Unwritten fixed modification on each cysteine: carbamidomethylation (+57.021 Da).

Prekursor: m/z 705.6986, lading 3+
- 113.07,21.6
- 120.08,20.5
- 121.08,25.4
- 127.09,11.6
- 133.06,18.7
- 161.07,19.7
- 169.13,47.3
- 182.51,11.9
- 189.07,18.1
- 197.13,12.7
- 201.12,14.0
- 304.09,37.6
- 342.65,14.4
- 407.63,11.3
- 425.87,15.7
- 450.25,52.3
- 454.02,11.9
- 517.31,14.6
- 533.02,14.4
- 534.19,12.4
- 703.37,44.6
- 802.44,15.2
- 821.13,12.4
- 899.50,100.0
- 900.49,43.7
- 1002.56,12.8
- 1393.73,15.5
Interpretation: GMDVVDTGAALSVPVGEATLGR
Estimated confidence: 0.90
Molecular formula: C89H151N25O32S; Calculated monoisotopic mass: 2114.0678 Da; Error: +2.9 ppm; Matched intensity: 58%; Bonds covered: 6 of 21; Protein match: ATP synthase subunit beta, chloroplastic (atpB, P80658); Taxon: Physcomitrium patens; Neutral mass: 2114.074 Da; Order not fixed by the main ion series: G1-M2, V4-V13, G16-E17, A18-R22
Fragment assignments: a2 161.07, int VP-28 169.13, b2 189.07, int VP 197.13, int LS 201.12, b3 304.09, y9^2+ 450.25, y5 517.31, y7 703.37, y8 802.44, y9 899.50

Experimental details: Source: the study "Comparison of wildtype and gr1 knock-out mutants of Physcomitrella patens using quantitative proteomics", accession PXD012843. The specimen is from Physcomitrium patens. Experimental condition: material: protonema; treatment: low light; mixed genotypes: wild type background (plastid roGFP2 sensor line) and gr1 knockout. Cleaved with trypsin. Setup: Q Exactive, HCD.